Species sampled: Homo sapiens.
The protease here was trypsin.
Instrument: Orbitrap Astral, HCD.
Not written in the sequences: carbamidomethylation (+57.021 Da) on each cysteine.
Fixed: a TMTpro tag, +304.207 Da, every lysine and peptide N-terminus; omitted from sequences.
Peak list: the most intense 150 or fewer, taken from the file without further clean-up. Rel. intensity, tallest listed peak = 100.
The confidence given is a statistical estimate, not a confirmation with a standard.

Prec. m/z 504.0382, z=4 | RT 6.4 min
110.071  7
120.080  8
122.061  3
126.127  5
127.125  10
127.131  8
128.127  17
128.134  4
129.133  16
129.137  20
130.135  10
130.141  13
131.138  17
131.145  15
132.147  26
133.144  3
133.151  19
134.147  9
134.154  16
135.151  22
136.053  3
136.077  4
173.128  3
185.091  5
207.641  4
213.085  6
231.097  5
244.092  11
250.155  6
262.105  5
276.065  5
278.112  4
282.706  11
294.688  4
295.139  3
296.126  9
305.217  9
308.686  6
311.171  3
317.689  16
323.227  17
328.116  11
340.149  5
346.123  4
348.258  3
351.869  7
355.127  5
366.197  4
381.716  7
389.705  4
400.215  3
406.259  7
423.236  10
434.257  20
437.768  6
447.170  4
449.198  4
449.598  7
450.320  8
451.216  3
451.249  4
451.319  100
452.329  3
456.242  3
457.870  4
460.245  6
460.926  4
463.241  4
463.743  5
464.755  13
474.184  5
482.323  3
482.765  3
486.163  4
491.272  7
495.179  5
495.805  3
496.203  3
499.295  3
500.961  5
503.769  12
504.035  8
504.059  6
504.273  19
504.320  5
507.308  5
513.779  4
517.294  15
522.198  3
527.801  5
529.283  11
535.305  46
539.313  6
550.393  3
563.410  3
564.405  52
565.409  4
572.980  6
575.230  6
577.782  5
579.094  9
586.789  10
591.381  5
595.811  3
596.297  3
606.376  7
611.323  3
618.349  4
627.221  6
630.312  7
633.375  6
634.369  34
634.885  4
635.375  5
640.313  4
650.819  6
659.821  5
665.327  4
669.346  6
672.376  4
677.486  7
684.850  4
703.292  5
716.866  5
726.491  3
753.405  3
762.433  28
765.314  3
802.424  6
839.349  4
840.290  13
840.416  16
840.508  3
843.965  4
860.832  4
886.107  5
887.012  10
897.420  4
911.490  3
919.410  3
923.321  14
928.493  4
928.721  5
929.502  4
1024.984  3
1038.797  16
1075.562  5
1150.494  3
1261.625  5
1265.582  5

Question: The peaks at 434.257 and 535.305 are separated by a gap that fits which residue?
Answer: Gap 101.048: threonine (T), residue mass 101.048.

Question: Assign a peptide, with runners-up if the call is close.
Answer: ETVQTTEDQILK
Estimated confidence: very strong
Alternatives: nothing close

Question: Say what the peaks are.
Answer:
- y1+, 451.319
- y2+, 564.405
- y2++, 282.706
- y3+, 677.486
- b1+, 434.257
- b2+, 535.305
- b3+, 634.369
- b4+, 762.433
- b2-H2O+, 517.294
- b7-H2O+, 1075.562
- a1+, 406.259
- a2+, 507.308
- a3+, 606.376
- internal TED-H2O, 328.116
- internal TED, 346.123
- internal TTED, 447.170
- internal TEDQ, 474.184
- tag reporter, 126.127
- tag reporter, 127.125
- tag reporter, 127.131
- tag reporter, 128.127
- tag reporter, 128.134
- tag reporter, 129.133
- tag reporter, 129.137
- tag reporter, 130.135
- tag reporter, 130.141
- tag reporter, 131.138
- tag reporter, 131.145
- tag reporter, 132.147
- tag reporter, 133.144
- tag reporter, 133.151
- tag reporter, 134.147
- tag reporter, 134.154
- tag reporter, 135.151
- y2+ isotope, 565.409
- b3+ isotope, 635.375

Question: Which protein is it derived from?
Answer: Vinculin (VCL, P18206), residues 60 to 71.